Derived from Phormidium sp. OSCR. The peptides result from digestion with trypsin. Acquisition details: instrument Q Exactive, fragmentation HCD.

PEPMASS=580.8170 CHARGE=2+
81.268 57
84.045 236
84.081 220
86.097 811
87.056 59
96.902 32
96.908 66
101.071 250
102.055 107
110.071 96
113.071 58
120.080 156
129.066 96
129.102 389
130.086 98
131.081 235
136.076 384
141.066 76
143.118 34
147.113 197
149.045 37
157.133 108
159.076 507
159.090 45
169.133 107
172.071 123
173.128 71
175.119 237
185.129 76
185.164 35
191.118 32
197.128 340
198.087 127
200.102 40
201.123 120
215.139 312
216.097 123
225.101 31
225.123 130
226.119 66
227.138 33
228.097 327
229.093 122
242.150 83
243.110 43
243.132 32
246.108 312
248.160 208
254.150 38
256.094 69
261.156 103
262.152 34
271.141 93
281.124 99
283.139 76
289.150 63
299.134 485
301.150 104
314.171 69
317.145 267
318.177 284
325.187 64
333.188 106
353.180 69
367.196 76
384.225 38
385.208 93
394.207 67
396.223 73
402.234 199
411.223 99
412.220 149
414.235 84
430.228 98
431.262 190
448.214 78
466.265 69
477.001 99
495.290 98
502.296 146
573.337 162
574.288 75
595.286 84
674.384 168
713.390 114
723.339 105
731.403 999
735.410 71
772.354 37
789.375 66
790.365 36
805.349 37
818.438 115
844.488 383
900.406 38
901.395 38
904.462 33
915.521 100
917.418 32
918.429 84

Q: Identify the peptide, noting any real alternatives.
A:
1) TGSALGTAALGNK, probability 99%

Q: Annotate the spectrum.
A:
m/z 84.081: imm K-NH3
m/z 86.097: imm L/I
m/z 87.056: imm N
m/z 129.102: y1-H2O
m/z 130.086: y1-NH3
m/z 131.081: a2
m/z 141.066: b2-H2O
m/z 147.113: y1
m/z 157.133: internal-AL-CO
m/z 159.076: b2
m/z 172.071: internal-GN
m/z 185.129: internal-AL
m/z 198.087: internal-GSA-H2O
m/z 216.097: internal-GSA
m/z 228.097: b3-H2O
m/z 242.150: internal-ALG
m/z 246.108: b3
m/z 261.156: y2
m/z 289.150: a4
m/z 299.134: b4-H2O
m/z 301.150: y3-NH3
m/z 317.145: b4
m/z 318.177: y3
m/z 402.234: a5
m/z 412.220: b5-H2O
m/z 414.235: y4-NH3
m/z 430.228: b5
m/z 431.262: y4
m/z 502.296: y5
m/z 573.337: y6
m/z 674.384: y7
m/z 713.390: y8-H2O
m/z 731.403: y8
m/z 844.488: y9
m/z 915.521: y10

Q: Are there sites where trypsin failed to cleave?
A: Zero.